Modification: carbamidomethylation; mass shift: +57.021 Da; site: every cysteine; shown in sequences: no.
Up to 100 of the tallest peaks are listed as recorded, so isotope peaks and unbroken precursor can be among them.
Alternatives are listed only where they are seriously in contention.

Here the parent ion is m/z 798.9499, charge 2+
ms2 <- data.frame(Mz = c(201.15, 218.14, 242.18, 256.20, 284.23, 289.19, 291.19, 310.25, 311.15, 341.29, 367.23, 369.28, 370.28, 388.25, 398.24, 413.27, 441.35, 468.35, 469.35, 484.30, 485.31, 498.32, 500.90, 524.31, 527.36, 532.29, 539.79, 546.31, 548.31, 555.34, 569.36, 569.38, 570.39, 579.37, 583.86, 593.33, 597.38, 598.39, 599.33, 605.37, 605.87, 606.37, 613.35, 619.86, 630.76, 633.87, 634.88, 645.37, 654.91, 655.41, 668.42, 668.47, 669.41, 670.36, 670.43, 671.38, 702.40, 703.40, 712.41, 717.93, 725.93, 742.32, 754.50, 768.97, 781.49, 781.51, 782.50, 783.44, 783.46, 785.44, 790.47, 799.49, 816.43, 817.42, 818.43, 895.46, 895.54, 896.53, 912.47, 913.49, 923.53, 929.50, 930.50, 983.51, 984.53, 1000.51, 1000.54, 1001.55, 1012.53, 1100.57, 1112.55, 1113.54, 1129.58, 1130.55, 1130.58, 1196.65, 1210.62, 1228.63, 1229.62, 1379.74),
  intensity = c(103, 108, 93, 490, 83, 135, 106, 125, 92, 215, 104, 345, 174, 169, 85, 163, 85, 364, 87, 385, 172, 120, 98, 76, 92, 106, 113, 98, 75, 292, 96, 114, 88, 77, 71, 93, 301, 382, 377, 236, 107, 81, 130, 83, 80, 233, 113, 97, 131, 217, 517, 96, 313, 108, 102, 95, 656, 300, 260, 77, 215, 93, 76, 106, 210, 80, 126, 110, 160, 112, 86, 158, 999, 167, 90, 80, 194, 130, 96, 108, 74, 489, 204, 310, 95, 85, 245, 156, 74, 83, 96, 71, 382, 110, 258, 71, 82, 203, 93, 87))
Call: ALAIVEALNGKEVAAQ
Confidence in the match: 0.99
Mass error: -1.9 ppm
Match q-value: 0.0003
Source protein: Parkinson disease protein 7 (PARK7, Q99497)
Position in protein: 165-180
Taxon: Homo sapiens
Neutral mass: 1595.885 Da
Interpreted peaks: 816.43: y8, 702.40: y7, 668.42: b7, 256.20: b3, 929.50: y9, 1129.58: y11, 468.35: b5, 369.28: b4, 983.51: y10-17, 597.38: b6, 703.40: y7+i, 1000.54: y10, 341.29: a4, 781.49: b8, 930.50: y9+i, 1228.63: y12, 895.54: b9, 388.25: y4, 817.42: y8+i, 1001.55: y10+i, 289.19: y3, 896.53: b9+i, 569.38: a6, 1130.55: y11+i, 218.14: y2, 201.15: y2-17, 500.90: y10^2, 645.37: y6, 912.47: y9-17, 1112.55: y11-17, 984.53: y10-17+i, 1229.62: y12+i, 469.35: b5+i, 1379.74: b14, 1210.62: y12-18, 579.37: b6-18, 754.50: y15-18^2, 1113.54: y11-17+i

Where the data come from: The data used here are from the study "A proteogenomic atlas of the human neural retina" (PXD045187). Source organism: Homo sapiens. Sample conditions: material: neural retina; clinical group: healthy (no visual impairment). The digesting enzyme was chymotrypsin. The instrument in this experiment was timsTOF Pro 2. Fragment m/z values are accurate only to about 0.5.